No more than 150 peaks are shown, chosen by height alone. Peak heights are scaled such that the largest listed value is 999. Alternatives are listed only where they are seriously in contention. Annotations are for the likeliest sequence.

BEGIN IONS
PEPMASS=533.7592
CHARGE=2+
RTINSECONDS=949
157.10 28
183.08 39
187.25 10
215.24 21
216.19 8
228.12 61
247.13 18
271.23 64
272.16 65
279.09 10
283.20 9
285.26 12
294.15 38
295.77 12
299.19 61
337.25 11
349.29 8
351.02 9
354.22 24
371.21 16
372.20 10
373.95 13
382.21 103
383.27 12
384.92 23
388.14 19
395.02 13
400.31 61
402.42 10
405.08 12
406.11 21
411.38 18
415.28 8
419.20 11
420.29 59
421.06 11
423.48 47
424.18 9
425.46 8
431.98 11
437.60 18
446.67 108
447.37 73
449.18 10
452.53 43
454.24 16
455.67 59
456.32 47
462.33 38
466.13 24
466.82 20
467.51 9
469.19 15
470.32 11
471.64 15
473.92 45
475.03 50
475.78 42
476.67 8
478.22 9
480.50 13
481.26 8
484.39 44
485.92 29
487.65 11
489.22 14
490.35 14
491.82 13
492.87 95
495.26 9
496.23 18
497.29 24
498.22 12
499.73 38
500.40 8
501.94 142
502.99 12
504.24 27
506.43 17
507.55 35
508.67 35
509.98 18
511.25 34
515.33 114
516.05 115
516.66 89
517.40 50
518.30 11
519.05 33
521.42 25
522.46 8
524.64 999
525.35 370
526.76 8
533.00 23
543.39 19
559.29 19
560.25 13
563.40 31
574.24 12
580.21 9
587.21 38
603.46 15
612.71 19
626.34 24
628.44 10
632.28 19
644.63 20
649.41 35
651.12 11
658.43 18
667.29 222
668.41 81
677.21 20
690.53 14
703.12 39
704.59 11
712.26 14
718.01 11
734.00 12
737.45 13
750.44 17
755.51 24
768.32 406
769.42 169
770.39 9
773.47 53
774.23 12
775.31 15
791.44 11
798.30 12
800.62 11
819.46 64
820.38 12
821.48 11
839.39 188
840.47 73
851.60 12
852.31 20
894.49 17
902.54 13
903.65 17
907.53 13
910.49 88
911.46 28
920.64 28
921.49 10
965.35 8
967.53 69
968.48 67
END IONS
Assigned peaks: 294.15 y2, 667.29 y5, 768.32 y6, 839.39 y7, 910.49 y8, 967.53 y9, 157.10 b2, 228.12 b3, 299.19 b4, 400.31 b5, 773.47 b8, 446.67 y8-H2O++, 382.21 b5-H2O, 626.34 b7-H2O, 271.23 a4, 515.33 a6, 524.64 p-H2O++, 383.27 b5-H2O M+1, 668.41 y5 M+1, 769.42 y6 M+1, 840.47 y7 M+1, 911.46 y8 M+1
Putative IDs: {"VGAATE(+14.02)TEM(+15.99)K": "90%"}
Modified residues: methylation on E6 and oxidation on M9 | Molecular formula: C43H75N11O18S | Calculated mass: 1065.5012 Da | Precursor error: +2.5 ppm | Intensity explained: 48% | Bonds covered: 6 of 9 | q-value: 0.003 | Precursor neutral mass: 1065.504 Da

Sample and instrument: The sample was obtained from Granulicella sp. The study tests how manganese, the trace element that best enhanced growth, changes the cytosolic proteome of two Acidobacteria strains (Granulicella sp. 5B5 and WH15) isolated from decaying wood. Cultures grown in PSYL5 medium with MnCl2 or without trace elements were harvested at day 4 in triplicate, and protein lanes were cut into gel slices for LC-MS/MS. Sample details: strain: WH15; genome: CP042596; material: cells (cytosolic protein extract); time: day 4 of growth; medium: PSYL5 medium. Protease for the digest: trypsin. Spectra were acquired by CID fragmentation; the instrument was LTQ Orbitrap Velos. Low-resolution MS/MS; allow 0.5 m/z on fragment masses.